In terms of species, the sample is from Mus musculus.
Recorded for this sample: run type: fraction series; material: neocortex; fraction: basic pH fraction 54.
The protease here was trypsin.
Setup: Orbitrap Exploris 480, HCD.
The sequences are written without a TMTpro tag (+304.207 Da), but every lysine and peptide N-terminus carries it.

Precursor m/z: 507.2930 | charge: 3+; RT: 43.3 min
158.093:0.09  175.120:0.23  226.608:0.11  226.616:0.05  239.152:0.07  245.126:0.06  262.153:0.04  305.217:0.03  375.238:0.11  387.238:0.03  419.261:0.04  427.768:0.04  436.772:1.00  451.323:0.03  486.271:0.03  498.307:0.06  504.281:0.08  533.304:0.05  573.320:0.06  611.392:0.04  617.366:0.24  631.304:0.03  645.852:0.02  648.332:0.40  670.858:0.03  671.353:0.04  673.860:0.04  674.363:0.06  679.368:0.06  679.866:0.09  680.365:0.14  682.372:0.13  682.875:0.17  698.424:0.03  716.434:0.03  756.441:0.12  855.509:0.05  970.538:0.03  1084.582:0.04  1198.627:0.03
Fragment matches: 158.093 (y1-NH3); 175.120 (y1); 245.126 (y2-NH3); 262.153 (y2); 305.217 (tag ion); 375.238 (y3); 387.238 (y6^2+); 419.261 (b1); 427.768 (y7-H2O^2+); 436.772 (y7^2+); 486.271 (y4-H2O); 498.307 (internal-VRLE); 504.281 (y4); 533.304 (b2); 573.320 (b7^2+); 617.366 (y5); 631.304 (b3-NH3); 648.332 (b3); 756.441 (y6-NH3); 855.509 (y7-NH3); 970.538 (y8-NH3); 1084.582 (y9-NH3)
Putative IDs: {"NNDVRLELSR": "confident, 99%"}
Modifications: only the fixed ones | Monoisotopic mass: 1518.8439 Da | Precursor error: +8.7 ppm | Share of listed intensity explained: 71% | Bond coverage: 9 of 9 | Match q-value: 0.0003 | Protein: Neurexin-1 (Nrxn1, Q9CS84) | Species: Mus musculus | Observed mass: 1518.857 Da | Residues whose order the peaks leave open: none